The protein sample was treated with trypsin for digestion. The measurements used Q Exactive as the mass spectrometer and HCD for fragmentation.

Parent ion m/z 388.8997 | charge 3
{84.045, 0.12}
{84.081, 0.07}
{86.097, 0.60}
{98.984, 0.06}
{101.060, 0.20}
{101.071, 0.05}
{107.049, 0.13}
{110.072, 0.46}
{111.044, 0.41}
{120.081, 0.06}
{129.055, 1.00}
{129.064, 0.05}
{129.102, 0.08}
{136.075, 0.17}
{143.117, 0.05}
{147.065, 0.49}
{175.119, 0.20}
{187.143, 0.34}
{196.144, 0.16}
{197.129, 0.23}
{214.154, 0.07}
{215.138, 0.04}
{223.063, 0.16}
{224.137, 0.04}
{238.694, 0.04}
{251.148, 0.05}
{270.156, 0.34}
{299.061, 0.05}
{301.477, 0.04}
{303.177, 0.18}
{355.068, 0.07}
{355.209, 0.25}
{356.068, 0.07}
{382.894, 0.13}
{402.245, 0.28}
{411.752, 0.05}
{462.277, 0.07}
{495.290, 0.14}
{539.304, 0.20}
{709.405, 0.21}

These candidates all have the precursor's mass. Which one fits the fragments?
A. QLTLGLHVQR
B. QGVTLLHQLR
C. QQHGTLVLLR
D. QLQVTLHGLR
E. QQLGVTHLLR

It's A: QLTLGLHVQR. Series b and y, matched ions: 9 for A, 1 for B, 1 for C, 2 for D and 1 for E.

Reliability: near certain
Explained peaks:
| m/z | ion |
|---|---|
| 84.045 | imm Q-NH3 |
| 86.097 | imm L/I |
| 101.071 | a1 |
| 110.072 | imm H |
| 175.119 | y1 |
| 187.143 | int(LT-CO) |
| 197.129 | int(LT-H2O) |
| 214.154 | a2 |
| 215.138 | int(LT) |
| 224.137 | b2-H2O |
| 251.148 | int(LH) |
| 270.156 | y4++ |
| 303.177 | y2 |
| 355.209 | y6++ |
| 382.894 | prec-H2O+++ |
| 402.245 | y3 |
| 411.752 | y7++ |
| 462.277 | y8++ |
| 495.290 | b5-H2O |
| 539.304 | y4 |
| 709.405 | y6 |